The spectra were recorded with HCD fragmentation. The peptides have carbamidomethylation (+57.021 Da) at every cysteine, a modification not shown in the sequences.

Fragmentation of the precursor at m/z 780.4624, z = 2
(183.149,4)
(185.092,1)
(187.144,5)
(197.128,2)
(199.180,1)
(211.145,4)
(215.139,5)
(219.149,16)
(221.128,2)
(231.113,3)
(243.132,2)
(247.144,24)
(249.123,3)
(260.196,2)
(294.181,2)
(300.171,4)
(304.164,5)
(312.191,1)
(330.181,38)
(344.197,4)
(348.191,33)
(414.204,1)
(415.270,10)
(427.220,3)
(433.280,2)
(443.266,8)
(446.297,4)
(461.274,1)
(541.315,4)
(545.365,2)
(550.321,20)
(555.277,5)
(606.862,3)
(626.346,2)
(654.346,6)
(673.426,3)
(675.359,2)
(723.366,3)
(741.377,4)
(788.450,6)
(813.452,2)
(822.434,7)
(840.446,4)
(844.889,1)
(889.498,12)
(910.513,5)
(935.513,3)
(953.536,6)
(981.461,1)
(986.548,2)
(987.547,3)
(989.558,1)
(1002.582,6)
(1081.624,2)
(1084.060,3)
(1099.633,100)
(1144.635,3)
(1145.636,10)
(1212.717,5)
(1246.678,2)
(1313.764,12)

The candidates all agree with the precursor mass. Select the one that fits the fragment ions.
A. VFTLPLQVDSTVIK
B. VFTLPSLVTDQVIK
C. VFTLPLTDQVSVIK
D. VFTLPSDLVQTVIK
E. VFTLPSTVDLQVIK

Select C (VFTLPLTDQVSVIK).

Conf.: 0.99
Ion assignments:
183.15 → internal LP-CO
187.14 → internal TL-CO
197.13 → internal TL-H2O
211.15 → internal LP
215.14 → internal TL
219.15 → a2
221.13 → internal FT-CO
231.11 → internal FT-H2O
247.14 → b2
249.12 → internal FT
260.20 → y2
294.18 → internal TLP-H2O
312.19 → internal TLP
330.18 → b3-H2O
348.19 → b3
427.22 → internal PLTD
433.28 → a4
443.27 → b4-H2O
446.30 → y4
461.27 → b4
541.32 → y10-H2O++
545.37 → y5
550.32 → y10++
555.28 → internal PLTDQ
606.86 → y11++
654.35 → internal PLTDQV
673.43 → y6
788.45 → y7
889.50 → y8
1002.58 → y9
1081.62 → y10-H2O
1099.63 → y10
1212.72 → y11
1313.76 → y12